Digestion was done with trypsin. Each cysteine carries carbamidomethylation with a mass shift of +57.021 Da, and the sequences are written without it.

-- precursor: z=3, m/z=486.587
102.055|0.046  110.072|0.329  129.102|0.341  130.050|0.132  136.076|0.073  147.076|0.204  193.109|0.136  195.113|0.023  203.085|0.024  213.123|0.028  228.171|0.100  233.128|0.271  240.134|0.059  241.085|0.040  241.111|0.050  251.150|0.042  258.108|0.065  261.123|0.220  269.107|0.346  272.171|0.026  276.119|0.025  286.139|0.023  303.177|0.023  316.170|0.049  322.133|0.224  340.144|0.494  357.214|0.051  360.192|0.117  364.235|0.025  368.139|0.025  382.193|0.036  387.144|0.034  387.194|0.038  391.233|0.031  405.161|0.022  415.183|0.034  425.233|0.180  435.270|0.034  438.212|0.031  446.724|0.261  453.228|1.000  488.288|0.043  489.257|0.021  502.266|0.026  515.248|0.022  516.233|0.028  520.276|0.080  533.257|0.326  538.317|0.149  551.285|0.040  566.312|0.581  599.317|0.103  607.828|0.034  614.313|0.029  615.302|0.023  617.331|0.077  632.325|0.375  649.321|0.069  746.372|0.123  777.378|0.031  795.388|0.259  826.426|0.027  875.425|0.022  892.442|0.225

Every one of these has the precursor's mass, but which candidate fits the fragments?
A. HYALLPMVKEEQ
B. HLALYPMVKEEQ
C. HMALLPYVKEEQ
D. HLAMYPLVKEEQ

C
Count of matched b and y ions: 7 for A, 9 for B, 13 for C and 8 for D.

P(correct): 99%
Annotation: 102.055 = Imm-E; 110.072 = Imm-H; 130.050 = y(1)-NH3; 136.076 = Imm-Y; 147.076 = y(1); 203.085 = int(MA); 228.171 = int(VK); 233.128 = int(PY-CO); 241.111 = a(2); 258.108 = y(2)-H2O; 261.123 = int(PY); 269.107 = b(2); 276.119 = y(2); 316.170 = int(MAL); 322.133 = b(3)-H2O; 340.144 = b(3); 357.214 = int(VKE); 360.192 = int(PYV); 391.233 = int(YVK); 405.161 = y(3); 425.233 = a(4); 438.212 = y(7)-NH3 2+; 446.724 = y(7) 2+; 453.228 = b(4); 488.288 = int(PYVK); 515.248 = y(4)-H2O; 516.233 = y(4)-NH3; 520.276 = int(YVKE); 533.257 = y(4); 538.317 = a(5); 566.312 = b(5); 614.313 = y(5)-H2O; 615.302 = y(5)-NH3; 617.331 = int(PYVKE); 632.325 = y(5); 746.372 = int(PYVKEE); 777.378 = y(6)-H2O; 795.388 = y(6); 826.426 = b(7); 892.442 = y(7)